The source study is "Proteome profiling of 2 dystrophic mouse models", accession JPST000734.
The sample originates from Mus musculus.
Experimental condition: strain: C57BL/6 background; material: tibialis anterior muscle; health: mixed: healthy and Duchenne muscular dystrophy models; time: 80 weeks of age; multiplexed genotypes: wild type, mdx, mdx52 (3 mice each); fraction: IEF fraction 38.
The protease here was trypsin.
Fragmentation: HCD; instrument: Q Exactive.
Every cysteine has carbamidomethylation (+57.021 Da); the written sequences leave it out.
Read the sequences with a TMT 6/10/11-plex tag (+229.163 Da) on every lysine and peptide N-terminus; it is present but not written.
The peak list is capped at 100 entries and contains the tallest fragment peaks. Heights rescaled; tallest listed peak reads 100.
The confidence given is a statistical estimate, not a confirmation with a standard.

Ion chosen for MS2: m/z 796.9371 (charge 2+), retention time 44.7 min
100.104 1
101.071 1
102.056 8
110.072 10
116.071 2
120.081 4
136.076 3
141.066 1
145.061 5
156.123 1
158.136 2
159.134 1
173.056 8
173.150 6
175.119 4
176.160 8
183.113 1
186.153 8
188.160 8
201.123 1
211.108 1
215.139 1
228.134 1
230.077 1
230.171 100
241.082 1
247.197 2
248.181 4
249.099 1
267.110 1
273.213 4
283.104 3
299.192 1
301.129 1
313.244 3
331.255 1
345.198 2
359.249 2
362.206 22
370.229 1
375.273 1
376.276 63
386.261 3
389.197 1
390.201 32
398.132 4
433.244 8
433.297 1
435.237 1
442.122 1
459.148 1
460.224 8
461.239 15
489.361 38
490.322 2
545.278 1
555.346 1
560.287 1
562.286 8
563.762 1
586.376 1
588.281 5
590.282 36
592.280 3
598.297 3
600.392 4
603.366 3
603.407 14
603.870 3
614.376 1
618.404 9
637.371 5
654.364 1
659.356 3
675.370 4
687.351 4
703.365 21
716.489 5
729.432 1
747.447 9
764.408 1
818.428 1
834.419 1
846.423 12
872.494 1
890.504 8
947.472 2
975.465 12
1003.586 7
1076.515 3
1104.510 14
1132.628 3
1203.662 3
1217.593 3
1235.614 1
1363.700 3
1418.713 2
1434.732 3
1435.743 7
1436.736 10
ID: CAELE(+14.02)EELK, probable
Elemental formula: C63[13C]8H119N13[15N]2O23S
Mass error: +4.0 ppm
Intensity explained: 68%
Protein: Tropomyosin alpha-1 chain (Tpm1, P58771)
Residues: 190-198
Taxon: Mus musculus
Observed mass: 1591.860 Da
Fragment assignments:
immonium E 102.056
intact tag 230.171
y1-NH3 359.249
a1 362.206
y1 376.276
b1 390.201
a2 433.244
b2 461.239
y2 489.361
a3 562.286
b3 590.282
y3-H2O 600.392
y3 618.404
a4 675.370
b4 703.365
y4-H2O 729.432
y4 747.447
a5 818.428
b5 846.423
y5-H2O 872.494
y5 890.504
a6 947.472
b6 975.465
y6 1003.586
a7 1076.515
b7 1104.510
y7 1132.628
y8 1203.662
b8 1217.593